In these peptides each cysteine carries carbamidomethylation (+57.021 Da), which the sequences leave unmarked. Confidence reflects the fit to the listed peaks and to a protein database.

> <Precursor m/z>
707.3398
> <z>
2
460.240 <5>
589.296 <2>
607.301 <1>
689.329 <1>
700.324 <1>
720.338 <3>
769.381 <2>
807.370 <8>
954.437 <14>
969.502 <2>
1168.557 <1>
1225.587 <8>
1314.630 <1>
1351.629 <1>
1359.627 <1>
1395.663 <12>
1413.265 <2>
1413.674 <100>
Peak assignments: [(460.240, "b4"), (589.296, "b5-H2O"), (607.301, "b5"), (720.338, "y6"), (807.370, "y7"), (954.437, "y8"), (1168.557, "y9"), (1225.587, "y10"), (1413.674, "parent")]
Possible peptides:
1) TSGK(hib)FSSEELDK (toss-up, 40%)
Precursor neutral mass: 1412.665 Da

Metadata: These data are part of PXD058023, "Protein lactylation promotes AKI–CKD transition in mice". Biological source: Mus musculus. The sample: material: kidney. For digestion, trypsin was used. The instrument in this experiment was timsTOF Pro. Peaks come from MaxQuant's processed lists, in which most multiply charged fragments are given as 1+.